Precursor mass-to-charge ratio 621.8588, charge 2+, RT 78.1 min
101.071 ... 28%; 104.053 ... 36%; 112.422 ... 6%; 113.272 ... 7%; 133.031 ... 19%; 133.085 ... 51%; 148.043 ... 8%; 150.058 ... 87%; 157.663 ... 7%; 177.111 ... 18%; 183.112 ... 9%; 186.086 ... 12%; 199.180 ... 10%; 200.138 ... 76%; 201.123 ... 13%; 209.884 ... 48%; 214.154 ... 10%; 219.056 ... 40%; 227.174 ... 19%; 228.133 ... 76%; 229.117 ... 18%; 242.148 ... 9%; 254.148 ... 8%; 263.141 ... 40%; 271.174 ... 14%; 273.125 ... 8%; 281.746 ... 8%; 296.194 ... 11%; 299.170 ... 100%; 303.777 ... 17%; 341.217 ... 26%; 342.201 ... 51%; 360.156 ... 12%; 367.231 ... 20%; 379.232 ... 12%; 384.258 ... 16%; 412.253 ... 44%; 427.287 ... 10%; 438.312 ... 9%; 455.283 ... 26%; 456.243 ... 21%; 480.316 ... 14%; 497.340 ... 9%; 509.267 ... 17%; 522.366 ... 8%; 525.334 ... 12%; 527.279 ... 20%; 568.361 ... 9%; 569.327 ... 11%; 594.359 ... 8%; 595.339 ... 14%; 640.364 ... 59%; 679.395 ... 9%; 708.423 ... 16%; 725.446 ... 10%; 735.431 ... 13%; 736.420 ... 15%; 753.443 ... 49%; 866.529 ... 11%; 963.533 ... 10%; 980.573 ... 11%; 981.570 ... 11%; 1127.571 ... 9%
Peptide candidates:
1) IGQILDLINLM (prob. 99%)
Elemental formula: C56H99N13O16S
Calculated mass: 1241.7053 Da
Mass error: -1.8 ppm
Cleavages seen: 8 of 10
From protein: Chitinase-3-like protein 1 (LOC116288313, A0A6P8H3L0)
Position in protein: 201-211
Precursor neutral mass: 1241.703 Da
Identified fragments: {"imm. Q": 101.071, "imm. M": 104.053, "y1": 150.058, "y2": 263.141, "a3": 271.174, "b3": 299.170, "int. LIN": 341.217, "int. ILD": 342.201, "y3-NH3": 360.156, "a4": 384.258, "b4": 412.253, "int. ILDL": 455.283, "int. DLIN": 456.243, "a5": 497.340, "b5": 525.334, "b6": 640.364, "b7-H2O": 735.431, "b7-NH3": 736.420, "b7": 753.443, "b8": 866.529, "b9": 980.573, "b9 M+1": 981.570}

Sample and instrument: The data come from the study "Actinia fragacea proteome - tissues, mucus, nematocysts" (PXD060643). Organism(s): Actinia fragacea. Recorded for this sample: extract: SDT buffer protein extract, trypsin digest. The proteins had been digested by trypsin. Spectra from Q Exactive HF, fragmentation method HCD.